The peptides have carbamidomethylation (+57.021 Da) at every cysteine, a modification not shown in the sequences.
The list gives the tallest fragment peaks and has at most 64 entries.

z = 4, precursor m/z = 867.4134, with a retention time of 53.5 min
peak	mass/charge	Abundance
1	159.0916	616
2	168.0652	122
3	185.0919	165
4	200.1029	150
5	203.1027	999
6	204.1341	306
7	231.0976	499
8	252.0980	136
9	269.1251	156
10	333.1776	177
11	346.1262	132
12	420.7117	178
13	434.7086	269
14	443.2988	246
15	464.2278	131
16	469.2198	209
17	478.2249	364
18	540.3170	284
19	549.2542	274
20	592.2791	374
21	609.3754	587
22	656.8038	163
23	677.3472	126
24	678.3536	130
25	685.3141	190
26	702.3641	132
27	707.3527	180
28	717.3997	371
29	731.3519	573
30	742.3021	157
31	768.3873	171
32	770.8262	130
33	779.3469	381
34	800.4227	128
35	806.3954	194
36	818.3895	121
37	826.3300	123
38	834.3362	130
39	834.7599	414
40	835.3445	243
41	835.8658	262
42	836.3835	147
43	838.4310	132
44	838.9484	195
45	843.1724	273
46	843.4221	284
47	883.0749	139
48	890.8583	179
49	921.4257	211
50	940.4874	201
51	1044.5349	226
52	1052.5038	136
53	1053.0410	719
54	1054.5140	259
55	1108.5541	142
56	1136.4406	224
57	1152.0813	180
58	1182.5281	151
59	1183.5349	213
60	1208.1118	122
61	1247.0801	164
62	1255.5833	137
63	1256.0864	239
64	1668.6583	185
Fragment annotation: 443.2988 is y4, 707.3527 is y6, 731.3519 is b6, 434.7086 is b7^2, 478.2249 is b8^2, 592.2791 is b10^2, 656.8038 is b11^2, 685.3141 is b12^2, 779.3469 is b14^2, 1255.5833 is b23^2, 883.0749 is b24^3, 609.3754 is y6-H3PO4, 800.4227 is y15-H3PO4^2, 469.2198 is b8-H2O^2, 770.8262 is b14-NH3^2, 1256.0864 is b23^2+i
Best candidate: RPFTNDHSLDEGMGLVHSNTATEHIPS[Phospho]PAKK
ID confidence: 0.90
Elemental formula: C145H229N44O51PS; Monoisotopic mass: 3465.6137 Da; Precursor error: +3.1 ppm; Share of listed intensity explained: 28%; Backbone bonds with an ion: 11 of 30; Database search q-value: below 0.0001; Source protein: Hydroxymethylglutaryl-CoA synthase, cytoplasmic (Hmgcs1, Q8JZK9); Protein positions: 469-499; Protein's organism: Mus musculus

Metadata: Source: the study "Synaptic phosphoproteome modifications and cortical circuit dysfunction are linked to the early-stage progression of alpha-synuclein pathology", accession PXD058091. The analysed material came from Mus musculus. The sample: strain: C57; material: sensorimotor cortex homogenate; treatment: alpha-synuclein preformed fibrils; time: 3 months post-injection; extract: phosphopeptide enrichment (PolyMAC). Cleavage enzyme: trypsin. Peptides were fragmented with HCD and the spectra were recorded on Orbitrap Fusion Lumos.